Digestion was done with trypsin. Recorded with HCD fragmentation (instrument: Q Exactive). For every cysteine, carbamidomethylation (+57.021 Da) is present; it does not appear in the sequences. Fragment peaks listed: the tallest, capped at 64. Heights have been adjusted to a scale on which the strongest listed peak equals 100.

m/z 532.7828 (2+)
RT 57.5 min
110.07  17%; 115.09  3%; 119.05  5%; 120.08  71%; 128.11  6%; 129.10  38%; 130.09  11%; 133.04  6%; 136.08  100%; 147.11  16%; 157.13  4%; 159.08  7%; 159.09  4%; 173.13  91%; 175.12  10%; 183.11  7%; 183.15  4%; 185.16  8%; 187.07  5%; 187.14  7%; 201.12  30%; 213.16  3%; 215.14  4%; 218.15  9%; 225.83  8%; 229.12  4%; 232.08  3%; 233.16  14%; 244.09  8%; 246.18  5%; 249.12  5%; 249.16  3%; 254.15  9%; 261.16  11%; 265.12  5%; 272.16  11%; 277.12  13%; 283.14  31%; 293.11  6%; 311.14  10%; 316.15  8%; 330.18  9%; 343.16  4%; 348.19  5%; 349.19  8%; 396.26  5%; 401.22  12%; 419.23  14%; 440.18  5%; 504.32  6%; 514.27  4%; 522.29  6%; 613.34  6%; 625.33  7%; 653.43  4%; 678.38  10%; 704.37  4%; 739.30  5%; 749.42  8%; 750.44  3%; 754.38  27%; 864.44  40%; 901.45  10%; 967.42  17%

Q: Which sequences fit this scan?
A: SIDAGVFEVK 0.99

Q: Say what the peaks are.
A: [(120.08, "F immonium"), (129.10, "y1-H2O"), (130.09, "y1-NH3"), (147.11, "y1"), (173.13, "a2"), (183.11, "b2-H2O"), (201.12, "b2"), (244.09, "DAG internal"), (246.18, "y2"), (316.15, "b3"), (343.16, "DAGV internal"), (522.29, "y4"), (678.38, "y6"), (749.42, "y7"), (864.44, "y8")]

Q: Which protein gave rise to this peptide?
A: Heat shock 70 kDa protein 6 (HSPA6, P17066), residues 213 to 222 (shared; other genes: 1).

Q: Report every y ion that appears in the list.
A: y1, y2, y4, y6, y7 and y8.